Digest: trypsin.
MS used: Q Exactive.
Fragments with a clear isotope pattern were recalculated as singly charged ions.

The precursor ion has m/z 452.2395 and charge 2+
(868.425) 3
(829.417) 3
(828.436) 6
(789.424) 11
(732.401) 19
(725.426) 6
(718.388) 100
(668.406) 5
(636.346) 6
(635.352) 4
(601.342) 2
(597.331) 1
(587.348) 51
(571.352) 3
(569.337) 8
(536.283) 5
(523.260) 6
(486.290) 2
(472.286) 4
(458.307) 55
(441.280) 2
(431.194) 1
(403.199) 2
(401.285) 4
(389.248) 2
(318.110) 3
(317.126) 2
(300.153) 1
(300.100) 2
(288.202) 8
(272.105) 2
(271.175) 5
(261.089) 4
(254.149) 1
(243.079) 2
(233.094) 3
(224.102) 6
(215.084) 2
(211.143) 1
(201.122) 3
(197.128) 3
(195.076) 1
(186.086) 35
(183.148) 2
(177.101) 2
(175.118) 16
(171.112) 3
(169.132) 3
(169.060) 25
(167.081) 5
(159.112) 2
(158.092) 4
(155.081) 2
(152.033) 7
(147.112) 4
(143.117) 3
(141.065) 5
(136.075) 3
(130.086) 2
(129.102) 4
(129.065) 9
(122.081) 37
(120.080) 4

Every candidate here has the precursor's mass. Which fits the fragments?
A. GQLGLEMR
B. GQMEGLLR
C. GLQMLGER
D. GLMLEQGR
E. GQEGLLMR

B, sequence GQMEGLLR. Number of matched b and y ions: 3 for A, 8 for B, 2 for C, 2 for D and 3 for E.

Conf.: confident
Matched peaks:
175.12 → y1
288.20 → y2
401.29 → y3
458.31 → y4
587.35 → y5
718.39 → y6
186.09 → b2
317.13 → b3
271.18 → y2-NH3
441.28 → y4-NH3
569.34 → y5-H2O
828.44 → y7-H2O
829.42 → y7-NH3
169.06 → b2-NH3
300.10 → b3-NH3
158.09 → a2
143.12 → GL-CO internal
171.11 → GL internal
233.09 → ME-CO internal
243.08 → ME-H2O internal
261.09 → ME internal
300.15 → EGL internal
318.11 → MEG internal
431.19 → MEGL internal